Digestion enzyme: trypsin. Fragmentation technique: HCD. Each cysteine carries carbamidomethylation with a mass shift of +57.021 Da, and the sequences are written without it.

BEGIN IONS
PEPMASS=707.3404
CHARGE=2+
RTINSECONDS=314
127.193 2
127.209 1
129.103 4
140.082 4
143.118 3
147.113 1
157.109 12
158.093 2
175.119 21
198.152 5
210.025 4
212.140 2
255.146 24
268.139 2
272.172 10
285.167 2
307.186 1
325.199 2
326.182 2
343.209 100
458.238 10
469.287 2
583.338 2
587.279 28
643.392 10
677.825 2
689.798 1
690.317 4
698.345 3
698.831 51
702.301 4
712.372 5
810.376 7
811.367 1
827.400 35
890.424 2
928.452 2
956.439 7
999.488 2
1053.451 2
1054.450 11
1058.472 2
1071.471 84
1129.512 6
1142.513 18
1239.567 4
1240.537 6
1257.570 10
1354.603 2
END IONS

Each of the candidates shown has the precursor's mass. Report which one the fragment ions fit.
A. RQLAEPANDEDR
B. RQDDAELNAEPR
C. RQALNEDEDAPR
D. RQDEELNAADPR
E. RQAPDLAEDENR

C, which is RQALNEDEDAPR. b and y ion matches: 6 for A, 7 for B, 18 for C, 9 for D and 6 for E.

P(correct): 0.99
Interpreted peaks:
y1+ +R	175.119
y2+ +P	272.172
y3+ +A	343.209
y4+ +D	458.238
y5+ +E	587.279
y6+ +D	702.301
y9+ +LNE	1058.472
y10+ +A	1129.512
y11+ +Q	1257.570
b2+ +RQ	285.167
b4+ +AL	469.287
b5+ +N	583.338
b6+ +E	712.372
b7+ +D	827.400
b8+ +E	956.439
b9+ +D	1071.471
b10+ +A	1142.513
b11+ +P	1239.567
y1-H2O+	157.109
y1-NH3+	158.093
y2-NH3+	255.146
y3-H2O+	325.199
y3-NH3+	326.182
y11-NH3+	1240.537
b2-NH3+	268.139
b7-NH3+	810.376
b9-H2O+	1053.451
b9-NH3+	1054.450
a8+	928.452
p-NH3++	698.831